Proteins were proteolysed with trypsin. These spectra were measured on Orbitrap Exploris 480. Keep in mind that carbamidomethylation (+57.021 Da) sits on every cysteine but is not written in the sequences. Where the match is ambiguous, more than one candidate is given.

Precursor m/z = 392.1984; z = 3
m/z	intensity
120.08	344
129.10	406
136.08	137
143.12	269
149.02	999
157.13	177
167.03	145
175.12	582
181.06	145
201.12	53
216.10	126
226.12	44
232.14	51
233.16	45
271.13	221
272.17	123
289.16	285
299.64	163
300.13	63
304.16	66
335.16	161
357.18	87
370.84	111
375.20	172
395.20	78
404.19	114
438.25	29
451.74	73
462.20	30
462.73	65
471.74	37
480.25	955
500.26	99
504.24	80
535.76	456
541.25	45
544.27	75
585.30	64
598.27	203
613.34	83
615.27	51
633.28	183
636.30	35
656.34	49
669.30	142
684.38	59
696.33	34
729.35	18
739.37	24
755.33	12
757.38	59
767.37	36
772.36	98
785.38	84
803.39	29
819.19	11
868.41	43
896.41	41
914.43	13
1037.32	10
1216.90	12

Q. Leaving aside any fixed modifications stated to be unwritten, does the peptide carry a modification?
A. No reportable modification.

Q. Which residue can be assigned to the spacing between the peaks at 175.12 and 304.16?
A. The separation is 129.04, consistent with glutamate (E) at residue mass 129.04.

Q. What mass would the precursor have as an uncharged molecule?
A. The neutral mass is 1173.573 Da, from (m/z − 1.00728) × 3.

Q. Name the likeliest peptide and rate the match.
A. {"SQGLREEAER": "very high"}

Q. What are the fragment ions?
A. y1 = 175.12, b2 = 216.10, y2 = 304.16, y3-H2O = 357.18, y3 = 375.20, y6 2+ = 395.20, y7 2+ = 451.74, y8-NH3 2+ = 471.74, y8 2+ = 480.25, y4 = 504.24, y9-NH3 2+ = 535.76, y9 2+ = 544.27, y5-H2O = 615.27, y5 = 633.28, y6-NH3 = 772.36

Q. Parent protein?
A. Huntingtin-interacting protein 1-related protein (HIP1R, O75146, Homo sapiens), residues 429 to 438.

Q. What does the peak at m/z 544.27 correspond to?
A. m/z 544.27: y9 2+, the last 9 residues (QGLREEAER), charge 2+.

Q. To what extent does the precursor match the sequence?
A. Compared with the calculated m/z (392.1985), the error amounts to -0.4 ppm.

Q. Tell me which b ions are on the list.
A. b2.